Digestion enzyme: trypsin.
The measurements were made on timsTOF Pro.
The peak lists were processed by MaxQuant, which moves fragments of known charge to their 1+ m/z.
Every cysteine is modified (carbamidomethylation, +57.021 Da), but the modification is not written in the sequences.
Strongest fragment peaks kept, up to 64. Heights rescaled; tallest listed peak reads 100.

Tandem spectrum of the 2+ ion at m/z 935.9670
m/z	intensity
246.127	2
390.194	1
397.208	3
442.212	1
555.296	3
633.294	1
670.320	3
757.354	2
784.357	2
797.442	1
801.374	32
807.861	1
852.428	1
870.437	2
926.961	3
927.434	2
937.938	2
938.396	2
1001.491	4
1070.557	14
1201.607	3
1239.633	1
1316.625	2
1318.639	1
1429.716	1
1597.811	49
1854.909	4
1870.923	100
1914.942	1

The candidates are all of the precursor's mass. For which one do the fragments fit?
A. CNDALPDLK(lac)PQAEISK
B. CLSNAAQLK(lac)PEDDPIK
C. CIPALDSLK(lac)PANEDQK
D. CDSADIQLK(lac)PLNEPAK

C: CIPALDSLK(lac)PANEDQK.

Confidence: probable, 90%
Annotation: 246.127 = a2, 390.194 = y3, 397.208 = int PALD, 442.212 = b4, 555.296 = b5, 670.320 = b6, 757.354 = b7, 801.374 = y7, 852.428 = b8-H2O, 870.437 = b8, 926.961 = p-H2O²⁺, 1001.491 = y8, 1070.557 = b9, 1201.607 = y10, 1316.625 = y11, 1429.716 = y12, 1597.811 = y14, 1870.923 = p